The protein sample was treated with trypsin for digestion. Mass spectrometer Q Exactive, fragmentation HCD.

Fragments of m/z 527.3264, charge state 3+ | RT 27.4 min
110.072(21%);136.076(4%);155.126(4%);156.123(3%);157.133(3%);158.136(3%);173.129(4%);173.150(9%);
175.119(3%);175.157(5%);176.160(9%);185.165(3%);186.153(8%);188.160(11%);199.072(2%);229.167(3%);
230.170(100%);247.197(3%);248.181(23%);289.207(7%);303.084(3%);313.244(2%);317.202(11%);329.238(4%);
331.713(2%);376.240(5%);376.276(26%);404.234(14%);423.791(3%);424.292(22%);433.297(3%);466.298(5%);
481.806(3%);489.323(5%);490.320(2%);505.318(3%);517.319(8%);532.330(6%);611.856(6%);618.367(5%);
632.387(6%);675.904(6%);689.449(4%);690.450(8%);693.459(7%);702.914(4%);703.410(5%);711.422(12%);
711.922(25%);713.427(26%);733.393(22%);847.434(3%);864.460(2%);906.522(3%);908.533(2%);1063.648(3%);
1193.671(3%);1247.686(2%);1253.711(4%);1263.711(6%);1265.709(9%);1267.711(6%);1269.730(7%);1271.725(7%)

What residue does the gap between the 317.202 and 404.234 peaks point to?
A difference of 87.032 is observed; it matches serine (S), residue mass 87.032.

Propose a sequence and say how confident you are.
[TMT6plex]-SSITDNK[TMT6plex]K[TMT6plex]
Confidence: firm

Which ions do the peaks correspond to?
| m/z | ion |
|---|---|
| 230.170 | intact tag |
| 289.207 | a_1+ |
| 317.202 | b_1+ |
| 376.240 | a_2+ |
| 376.276 | y_1+ |
| 404.234 | b_2+ |
| 424.292 | y_3++ |
| 481.806 | y_4++ |
| 489.323 | a_3+ |
| 517.319 | b_3+ |
| 532.330 | y_5++ |
| 618.367 | b_4+ |
| 632.387 | y_7++ |
| 733.393 | b_5+ |
| 847.434 | b_6+ |
| 1063.648 | y_5+ |

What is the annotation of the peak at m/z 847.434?
The signal at m/z 847.434 corresponds to b_6+, namely the first 6 residues (SSITDN), charge 1+.

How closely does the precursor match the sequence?
The m/z calculates to 527.3256, so the error is +1.5 ppm.

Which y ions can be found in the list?
y1, y3, y4, y5 and y7.

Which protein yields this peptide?
GYF domain-containing protein (PF3D7_0604500, C6KSP3), residues 860 to 867.